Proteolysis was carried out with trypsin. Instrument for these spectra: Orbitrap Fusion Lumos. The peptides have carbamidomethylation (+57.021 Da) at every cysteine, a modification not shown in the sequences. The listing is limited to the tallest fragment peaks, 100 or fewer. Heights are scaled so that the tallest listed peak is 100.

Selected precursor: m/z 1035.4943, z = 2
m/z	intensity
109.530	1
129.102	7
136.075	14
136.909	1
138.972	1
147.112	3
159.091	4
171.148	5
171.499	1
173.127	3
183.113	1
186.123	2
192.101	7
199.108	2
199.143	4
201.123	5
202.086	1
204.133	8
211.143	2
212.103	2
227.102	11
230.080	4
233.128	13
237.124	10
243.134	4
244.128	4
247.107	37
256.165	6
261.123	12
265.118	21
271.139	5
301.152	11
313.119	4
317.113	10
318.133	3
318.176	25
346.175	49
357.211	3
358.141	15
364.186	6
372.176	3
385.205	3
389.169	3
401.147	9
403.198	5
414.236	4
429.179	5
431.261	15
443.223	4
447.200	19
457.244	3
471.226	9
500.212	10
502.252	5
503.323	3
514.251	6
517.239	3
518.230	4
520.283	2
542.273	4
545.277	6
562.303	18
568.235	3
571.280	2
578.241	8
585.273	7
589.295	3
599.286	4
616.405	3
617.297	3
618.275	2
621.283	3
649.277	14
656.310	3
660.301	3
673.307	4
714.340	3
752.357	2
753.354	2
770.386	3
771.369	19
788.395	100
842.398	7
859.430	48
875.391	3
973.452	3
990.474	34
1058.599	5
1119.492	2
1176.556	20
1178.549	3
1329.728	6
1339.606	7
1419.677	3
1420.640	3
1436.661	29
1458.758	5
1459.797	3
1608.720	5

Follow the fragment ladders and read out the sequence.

The precursor ion (m/z 1035.4943, charge 2+) has a neutral mass of 2068.974 Da.

In the y series, reading runs from the C-terminus and begins at water plus a proton (19.018):
y1 147.112: +128.094 = K
y2 204.133: +57.021 = G
y3 318.176: +114.043 = N
y4 431.261: +113.085 = L/I
y5 562.303: +131.042 = M
y7 788.395: +226.092 = a gap that could be E + P
y8 859.430: +71.035 = A
y9 990.474: +131.044 = M
y10 1176.556: +186.082 = W
y11 1339.606: +163.050 = Y
y12 1436.661: +97.055 = P
MH+ minus the last y ion: 633.32 = an open gap

Reading the b ions from the N-terminus, with a proton (1.007) as the start:
b2 265.118: +264.111 = a gap that could be T + Y
b3 364.186: +99.068 = V
b? 520.283: +156.097 = a gap that could be R, or G + V

b 520.283 plus y 1436.661 differs from the neutral mass plus two protons by 114.04 = N

Partial sequence: <gap 264.111>V<gap 156.097>NPYWMA<gap 226.092>MLNGK. L = Leu or Ile.

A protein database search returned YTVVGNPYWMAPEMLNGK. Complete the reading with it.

Gap 264.111 -> YT (264.111)
Gap 156.097 -> VG (156.090)
Gap 226.092 -> PE (226.095)
Whole peptide: calculated 2068.975 Da, measured 2068.974.

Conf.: very high, 99%
Peak assignments:
| m/z | ion |
|---|---|
| 788.395 | y7 |
| 346.175 | b3-H2O |
| 859.430 | y8 |
| 247.107 | b2-H2O |
| 990.474 | y9 |
| 1436.661 | y12 |
| 318.176 | y3 |
| 265.118 | b2 |
| 1176.556 | y10 |
| 771.369 | y7-NH3 |
| 447.200 | int(PYW) |
| 562.303 | y5 |
| 358.141 | int(PEM) |
| 431.261 | y4 |
| 649.277 | int(PYWMA) |
| 136.075 | Imm-Y |
| 233.128 | int(PY-CO) |
| 261.123 | int(PY) |
| 227.102 | int(PE) |
| 301.152 | y3-NH3 |
| 237.124 | a2 |
| 471.226 | int(PEML) |
| 578.241 | int(PYWM) |
| 204.133 | y2 |
| 585.273 | int(PEMLN) |
| 842.398 | y8-NH3 |
| 129.102 | y1-H2O |
| 1339.606 | y11 |
| 256.165 | int(VVG) |
| 364.186 | b3 |
| 545.277 | y5-NH3 |
| 271.139 | int(VGN) |
| 429.179 | int(MAPE) |
| 201.123 | int(TV) |
| 171.148 | int(VV-CO) |
| 414.236 | y4-NH3 |
| 159.091 | Imm-W |
| 199.143 | int(VV) |
| 357.211 | int(TVVG) |
| 147.112 | y1 |
| 617.297 | b6-NH3 |
| 714.340 | b7-NH3 |
| 173.127 | int(TV-CO) |
| 770.386 | y7-H2O |
| 973.452 | y9-NH3 |
| 212.103 | int(NP) |
| 199.108 | int(PE-CO) |
| 186.123 | y2-H2O |
| 520.283 | b5 |
| 183.113 | int(TV-H2O) |